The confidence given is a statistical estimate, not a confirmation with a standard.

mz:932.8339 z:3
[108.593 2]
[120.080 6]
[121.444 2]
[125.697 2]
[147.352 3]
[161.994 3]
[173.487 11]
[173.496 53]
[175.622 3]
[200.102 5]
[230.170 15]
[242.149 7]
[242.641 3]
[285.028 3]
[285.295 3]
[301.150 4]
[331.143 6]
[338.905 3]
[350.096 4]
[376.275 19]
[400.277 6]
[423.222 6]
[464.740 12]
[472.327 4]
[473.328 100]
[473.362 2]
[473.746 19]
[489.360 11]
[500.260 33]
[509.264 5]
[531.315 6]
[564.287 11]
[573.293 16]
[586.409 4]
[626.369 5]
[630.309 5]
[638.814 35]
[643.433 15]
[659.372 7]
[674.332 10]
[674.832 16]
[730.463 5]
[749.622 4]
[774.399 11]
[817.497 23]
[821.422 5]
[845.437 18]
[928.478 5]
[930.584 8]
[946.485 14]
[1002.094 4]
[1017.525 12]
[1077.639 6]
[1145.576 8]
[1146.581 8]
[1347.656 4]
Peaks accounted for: y2 (473.328), y6 (817.497), y1 (376.275), b6 (845.437), tag ion (230.170), y4 (643.433), b7 (946.485), b8 (1017.525), b5 (774.399), b9 13C (1146.581), b9 (1145.576), y7 (930.584), b4 (659.372), int LQ (242.149), b2 (400.277), y8 (1077.639), b3 (531.315), int AMQ (331.143), imm. F (120.080), b7-H2O (928.478), int AQ (200.102), y5 (730.463), int TAQ (301.150), y3 (586.409), b11 (1347.656)
Sequences that fit: {"[TMT6plex]-VAMQDATAQMAMLQFISSGLPK[TMT6plex]": "99%"}
Mods: a TMT 6/10/11-plex tag on the N-terminus and a TMT 6/10/11-plex tag on K22 | Matched intensity: 52% | Bonds covered: 17 of 21 | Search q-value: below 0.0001 | Precursor neutral mass: 2795.480 Da

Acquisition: The specimen is from Sus scrofa domesticus. The sample: strain: Large White; material: myocardial tissue. The digest was prepared with trypsin. The instrument was Orbitrap Fusion, and the fragmentation method was HCD.